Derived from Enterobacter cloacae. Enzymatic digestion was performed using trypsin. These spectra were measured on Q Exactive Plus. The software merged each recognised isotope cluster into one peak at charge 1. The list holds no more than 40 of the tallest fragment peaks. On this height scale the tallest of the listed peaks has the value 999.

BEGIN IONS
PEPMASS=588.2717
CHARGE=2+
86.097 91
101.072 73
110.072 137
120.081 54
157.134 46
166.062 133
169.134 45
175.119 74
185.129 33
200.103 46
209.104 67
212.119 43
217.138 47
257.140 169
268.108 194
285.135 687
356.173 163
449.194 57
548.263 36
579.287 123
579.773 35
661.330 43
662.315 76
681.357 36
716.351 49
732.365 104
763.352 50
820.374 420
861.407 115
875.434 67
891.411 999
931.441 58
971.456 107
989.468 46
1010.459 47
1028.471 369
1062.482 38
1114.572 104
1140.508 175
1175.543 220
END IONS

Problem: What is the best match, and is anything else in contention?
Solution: FHAGTNVGC[Carbamidomethyl]GR, 99%

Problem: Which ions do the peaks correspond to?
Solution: 110.07 is Imm-H, 120.08 is Imm-F, 175.12 is y(1), 209.10 is int HA, 257.14 is a(2), 285.14 is b(2), 356.17 is b(3), 449.19 is y(4), 548.26 is y(5), 763.35 is y(7), 820.37 is y(8), 891.41 is y(9), 1010.46 is y(10)-H2O, 1028.47 is y(10), 1175.54 is p

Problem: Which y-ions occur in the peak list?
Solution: y1, y4, y5, y7, y8, y9 and y10.

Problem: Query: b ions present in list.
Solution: b2 and b3.